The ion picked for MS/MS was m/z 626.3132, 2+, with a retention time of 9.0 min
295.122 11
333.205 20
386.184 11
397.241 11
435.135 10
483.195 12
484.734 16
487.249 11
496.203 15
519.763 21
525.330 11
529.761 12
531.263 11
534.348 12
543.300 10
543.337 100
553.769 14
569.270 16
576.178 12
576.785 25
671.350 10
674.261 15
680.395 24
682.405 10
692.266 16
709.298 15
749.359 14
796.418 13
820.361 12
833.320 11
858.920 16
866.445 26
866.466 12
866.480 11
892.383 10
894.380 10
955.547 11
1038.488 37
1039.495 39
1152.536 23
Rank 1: VNGDDAHPLWK (prob. 98%)
Mods: none | Chemical formula: C56H82N16O17 | Calculated monoisotopic mass: 1250.6044 Da | Error: +6.0 ppm | Share of listed intensity explained: 49% | Cleavages seen: 5 of 10 | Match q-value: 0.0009
Annotation: 543.337 (y4); 680.395 (y5); 866.445 (y7); 1038.488 (y9); 519.763 (y9 2+); 1152.536 (y10); 576.785 (y10 2+); 709.298 (b7); 483.195 (b5-H2O); 692.266 (b7-NH3); 1039.495 (y9 isotope)

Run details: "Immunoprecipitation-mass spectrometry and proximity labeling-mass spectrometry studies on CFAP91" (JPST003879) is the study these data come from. The sample is from Mus musculus. Sample details: method: nanoLC-MS/MS, timsTOF Pro. Digestion: trypsin.